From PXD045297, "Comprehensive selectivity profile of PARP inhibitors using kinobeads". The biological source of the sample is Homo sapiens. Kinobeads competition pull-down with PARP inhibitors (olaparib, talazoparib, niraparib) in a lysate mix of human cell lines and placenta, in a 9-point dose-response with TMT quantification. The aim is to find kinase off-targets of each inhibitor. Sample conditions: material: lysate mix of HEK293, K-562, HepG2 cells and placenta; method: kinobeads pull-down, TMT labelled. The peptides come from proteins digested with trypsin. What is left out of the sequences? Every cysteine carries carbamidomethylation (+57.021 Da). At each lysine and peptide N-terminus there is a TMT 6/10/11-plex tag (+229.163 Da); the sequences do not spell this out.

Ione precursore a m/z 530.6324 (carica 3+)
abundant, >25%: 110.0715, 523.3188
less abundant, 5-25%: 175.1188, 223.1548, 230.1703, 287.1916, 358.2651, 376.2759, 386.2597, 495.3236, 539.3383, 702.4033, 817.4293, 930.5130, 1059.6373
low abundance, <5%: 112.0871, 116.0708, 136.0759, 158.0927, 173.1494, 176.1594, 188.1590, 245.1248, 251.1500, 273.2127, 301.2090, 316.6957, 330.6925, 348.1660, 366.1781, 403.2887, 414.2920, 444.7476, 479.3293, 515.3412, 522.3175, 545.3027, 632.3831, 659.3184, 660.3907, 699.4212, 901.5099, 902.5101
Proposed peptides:
1. GVHHIDYYK 99%
Modifications: only the fixed ones; Molecular formula: C69[13C]8H114N16[15N]2O18; Calculated monoisotopic mass: 1588.8768 Da; Mass error: -0.9 ppm; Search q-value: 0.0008; Protein: Fibroblast growth factor receptor 4 (FGFR4, P22455); Location: 636-644; Species: Homo sapiens; Residues whose order the peaks leave open: none
What each peak is: 110.0715: imm. H, 523.3188: b3, 386.2597: b2, 230.1703: cleaved tag, 817.4293: y4, 495.3236: a3, 702.4033: y3, 376.2759: y1, 358.2651: a2, 539.3383: y2, 223.1548: int. HI-CO, 287.1916: b1, 930.5130: y5, 136.0759: imm. Y, 330.6925: b4++, 444.7476: b6++, 251.1500: int. HI, 366.1781: int. HID, 522.3175: y2-NH3